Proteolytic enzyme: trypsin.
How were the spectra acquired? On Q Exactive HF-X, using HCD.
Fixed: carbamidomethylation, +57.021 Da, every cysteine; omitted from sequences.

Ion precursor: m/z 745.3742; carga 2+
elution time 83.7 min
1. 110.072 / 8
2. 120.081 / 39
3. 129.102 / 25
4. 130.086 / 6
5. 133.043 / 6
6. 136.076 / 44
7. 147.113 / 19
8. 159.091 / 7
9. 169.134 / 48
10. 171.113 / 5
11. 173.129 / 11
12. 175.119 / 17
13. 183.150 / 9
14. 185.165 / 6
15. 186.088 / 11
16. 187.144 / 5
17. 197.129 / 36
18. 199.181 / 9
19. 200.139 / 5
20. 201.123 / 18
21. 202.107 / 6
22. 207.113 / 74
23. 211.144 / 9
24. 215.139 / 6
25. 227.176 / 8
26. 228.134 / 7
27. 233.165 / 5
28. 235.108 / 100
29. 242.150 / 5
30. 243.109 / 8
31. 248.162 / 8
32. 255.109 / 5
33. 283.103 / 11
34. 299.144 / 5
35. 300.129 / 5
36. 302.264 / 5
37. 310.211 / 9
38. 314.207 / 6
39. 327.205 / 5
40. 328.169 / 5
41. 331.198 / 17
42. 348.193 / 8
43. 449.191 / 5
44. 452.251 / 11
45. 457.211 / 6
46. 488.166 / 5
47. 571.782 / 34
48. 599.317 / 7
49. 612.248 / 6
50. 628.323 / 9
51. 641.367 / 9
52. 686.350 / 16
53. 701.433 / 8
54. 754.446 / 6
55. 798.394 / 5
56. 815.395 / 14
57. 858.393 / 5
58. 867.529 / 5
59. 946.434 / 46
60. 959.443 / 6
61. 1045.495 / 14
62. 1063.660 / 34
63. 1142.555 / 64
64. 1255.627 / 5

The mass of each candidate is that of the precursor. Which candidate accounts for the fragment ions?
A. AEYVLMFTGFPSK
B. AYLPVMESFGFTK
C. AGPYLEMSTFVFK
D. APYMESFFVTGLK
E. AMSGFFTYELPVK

B fits best.

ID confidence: 0.99
Fragment matches: 120.081 is imm F | 129.102 is y1-18 | 130.086 is y1-17 | 136.076 is imm Y | 147.113 is y1 | 169.134 is int. PV-28 | 183.150 is int. LP-28 | 197.129 is int. PV | 207.113 is a2 | 211.144 is int. LP | 235.108 is b2 | 248.162 is y2 | 310.211 is int. LPV | 328.169 is int. PVM | 348.193 is b3 | 452.251 is y4 | 457.211 is int. PVME | 571.782 is y10^2 | 599.317 is y5 | 628.323 is y11^2 | 686.350 is y6 | 815.395 is y7 | 946.434 is y8 | 1045.495 is y9 | 1142.555 is y10
Probable second peptide in the scan: ANGGQPVLIFFTVK, 2+, precursor 745.92. Ions: 186.088 is b2 | 243.109 is b3 | 300.129 is b4 | 641.367 is y5 | 754.446 is y6 | 867.529 is y7 | 1063.660 is y9